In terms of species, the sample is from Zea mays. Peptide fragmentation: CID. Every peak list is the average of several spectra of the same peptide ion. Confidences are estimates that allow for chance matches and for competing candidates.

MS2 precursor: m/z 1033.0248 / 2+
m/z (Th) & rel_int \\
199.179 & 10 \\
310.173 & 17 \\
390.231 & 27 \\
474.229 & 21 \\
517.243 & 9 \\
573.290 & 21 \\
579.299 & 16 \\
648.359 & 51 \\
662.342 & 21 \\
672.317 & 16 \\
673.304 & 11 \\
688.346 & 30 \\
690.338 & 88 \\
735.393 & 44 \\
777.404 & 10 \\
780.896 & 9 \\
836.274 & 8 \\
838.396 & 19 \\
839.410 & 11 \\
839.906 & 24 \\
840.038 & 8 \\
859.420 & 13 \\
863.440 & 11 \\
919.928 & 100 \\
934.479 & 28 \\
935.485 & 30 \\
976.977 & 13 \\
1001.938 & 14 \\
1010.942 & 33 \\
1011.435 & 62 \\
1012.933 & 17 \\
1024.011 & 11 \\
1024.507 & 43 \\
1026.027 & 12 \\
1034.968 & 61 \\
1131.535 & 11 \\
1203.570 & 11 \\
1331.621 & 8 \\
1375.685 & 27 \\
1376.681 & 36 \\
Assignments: [(310.173, "y_2+ +YK"), (648.359, "y_5+ +PQL"), (735.393, "y_6+ +S"), (863.440, "y_7+ +Q"), (934.479, "y_8+ +A"), (1375.685, "y_12+"), (688.346, "y_12++"), (780.896, "y_14++ +GQ"), (838.396, "y_15++ +N(+0.98)"), (919.928, "y_16++ +Y"), (390.231, "b_3+ +LLY"), (690.338, "b_6+ +N(+0.98)GQ"), (1131.535, "b_10+"), (672.317, "b_6-H2O+"), (673.304, "b_6-NH3+"), (199.179, "a_2+"), (662.342, "a_6+"), (1024.011, "precursor-H2O++"), (1024.507, "precursor-NH3++"), (935.485, "y_8+ isotope"), (1376.681, "y_12+ isotope")]
Best hit: LLYN(+0.98)GQPAC(+57.02)LAQSPQLYK
Estimated confidence: good
Not ruled out: LLYNGQ(+0.98)PAC(+57.02)LAQSPQLYK (speculative)
Modified residues: deamidation on N4 and carbamidomethylation on C9
Explained intensity: 63%
Bonds covered: 9 of 17